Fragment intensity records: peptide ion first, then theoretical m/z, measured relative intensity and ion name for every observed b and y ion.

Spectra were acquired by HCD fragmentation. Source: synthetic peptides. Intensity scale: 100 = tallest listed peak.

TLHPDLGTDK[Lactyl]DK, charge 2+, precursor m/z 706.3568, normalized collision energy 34
• 147.1128, 39 y1
• 215.1390, 9 b2
• 262.1397, 7 y2
• 352.1979, 71 b3
• 462.2558, 21 y3
• 530.7615, 7 y9^2
• 577.2828, 5 y4
• 599.2910, 15 y10^2
• 678.3304, 6 y5
• 734.3832, 19 b7
• 735.3519, 16 y6
• 848.4360, 29 y7
• 963.4630, 12 y8
• 1060.5157, 100 y9

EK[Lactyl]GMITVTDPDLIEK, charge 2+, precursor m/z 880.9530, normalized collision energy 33
• 147.1128, 7 y1
• 276.1554, 9 y2
• 330.1660, 18 b2
• 387.1874, 51 b3
• 389.2395, 13 y3
• 415.2187, 1 y7^2
• 502.3235, 15 y4
• 518.2279, 14 b4
• 617.3505, 2 y5
• 631.3120, 4 b5
• 714.4033, 100 y6
• 829.4302, 14 y7
• 930.4778, 37 y8
• 1029.5463, 22 y9
• 1130.5940, 64 y10
• 1243.6780, 33 y11
• 1374.7185, 5 y12
• 1431.7400, 24 y13

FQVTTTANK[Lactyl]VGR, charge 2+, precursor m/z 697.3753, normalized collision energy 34
• 175.1190, 14 y1
• 232.1404, 9 y2
• 276.1343, 96 b2
• 331.2088, 8 y3
• 375.2027, 11 b3
• 476.2504, 3 b4
• 531.3250, 4 y4
• 645.3679, 13 y5
• 716.4050, 23 y6
• 817.4526, 34 y7
• 918.5003, 41 y8
• 1019.5480, 100 y9
• 1063.5419, 6 b9
• 1118.6165, 99 y10

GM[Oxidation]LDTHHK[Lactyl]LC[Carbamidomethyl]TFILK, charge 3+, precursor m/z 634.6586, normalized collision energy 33
• 147.1128, 100 y1
• 205.0641, 81 b2
• 260.1969, 69 y2
• 318.1482, 6 b3
• 373.2809, 17 y3
• 504.7320, 15 b8^2
• 520.3494, 11 y4
• 561.2740, 13 b9^2
• 621.3970, 14 y5
• 1121.5408, 9 b9

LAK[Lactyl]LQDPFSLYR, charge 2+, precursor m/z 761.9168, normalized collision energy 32
• 175.1190, 12 y1
• 185.1284, 8 b2
• 338.1823, 10 y2
• 385.2445, 86 b3
• 391.7134, 1 y6^2
• 419.7371, 1 b7^2
• 451.2664, 6 y3
• 498.3286, 7 b4
• 538.2984, 7 y4
• 569.7982, 1 y9^2
• 626.3872, 2 b5
• 669.8563, 2 y10^2
• 685.3668, 3 y5
• 705.3748, 1 y11^2
• 741.4141, 1 b6
• 782.4196, 100 y6
• 838.4669, 1 b7
• 897.4465, 29 y7
• 1025.5051, 49 y8
• 1072.5674, 1 b9
• 1138.5891, 43 y9
• 1338.7052, 6 y10
• 1348.7147, 1 b11
• 1409.7423, 1 y11

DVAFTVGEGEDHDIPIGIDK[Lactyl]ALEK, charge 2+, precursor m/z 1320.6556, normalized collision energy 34
• 147.1128, 13 y1
• 215.1026, 32 b2
• 276.1554, 18 y2
• 286.1397, 52 b3
• 389.2395, 25 y3
• 433.2082, 10 b4
• 460.2766, 24 y4
• 534.2559, 11 b5
• 660.3926, 36 y5
• 775.4196, 20 y6
• 888.5037, 10 y7
• 911.4651, 9 y16^2
• 945.5251, 35 y8
• 1054.0314, 9 y19^2
• 1155.6620, 100 y10
• 1268.7460, 14 y11
• 1372.5652, 47 b13
• 1485.6492, 36 b14

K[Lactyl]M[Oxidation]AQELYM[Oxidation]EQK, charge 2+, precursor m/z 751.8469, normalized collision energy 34
• 147.1128, 57 y1
• 275.1714, 41 y2
• 348.1588, 98 b2
• 404.2140, 37 y3
• 419.1959, 32 b3
• 547.2545, 23 b4
• 551.2494, 48 y4
• 676.2971, 18 b5
• 714.3127, 55 y5
• 789.3811, 17 b6
• 827.3968, 52 y6
• 956.4393, 100 y7
• 1084.4979, 25 y8
• 1155.5350, 83 y9

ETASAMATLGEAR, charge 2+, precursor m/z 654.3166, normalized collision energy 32
• 175.1190, 100 y1
• 231.0975, 22 b2
• 246.1561, 32 y2
• 389.1667, 3 b4
• 432.2201, 35 y4
• 460.2038, 9 b5
• 460.2369, 3 y9^2
• 539.2715, 8 y11^2
• 545.3042, 31 y5
• 646.3519, 83 y6
• 717.3890, 99 y7
• 763.3291, 17 b8
• 848.4294, 83 y8
• 919.4666, 33 y9
• 1006.4986, 58 y10
• 1077.5358, 36 y11
• 1178.5834, 1 y12

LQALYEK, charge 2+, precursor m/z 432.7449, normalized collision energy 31
• 147.1128, 100 y1
• 242.1499, 25 b2
• 276.1554, 13 y2
• 313.1870, 7 b3
• 439.2187, 19 y3
• 552.3028, 9 y4
• 589.3344, 5 b5
• 623.3399, 42 y5
• 718.3770, 4 b6
• 751.3985, 12 y6

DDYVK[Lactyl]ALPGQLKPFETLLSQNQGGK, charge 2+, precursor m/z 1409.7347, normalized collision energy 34
• 394.1245, 100 b3
• 493.1929, 70 b4
• 503.2572, 26 y5
• 693.3090, 60 b5
• 718.3478, 90 y7
• 764.3461, 63 b6
• 877.4302, 39 b7
• 1045.5636, 27 y10
• 1418.7274, 87 y13
• 1546.8224, 28 y14
• 1942.0393, 41 y18

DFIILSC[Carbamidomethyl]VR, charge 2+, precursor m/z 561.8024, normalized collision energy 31
• 175.1190, 34 y1
• 261.1287, 2 y4^2
• 263.1026, 100 b2
• 317.6707, 1 y5^2
• 374.2127, 3 y6^2
• 376.1867, 37 b3
• 434.2180, 8 y3
• 489.2708, 7 b4
• 521.2501, 54 y4
• 634.3341, 89 y5
• 747.4182, 88 y6
• 860.5023, 29 y7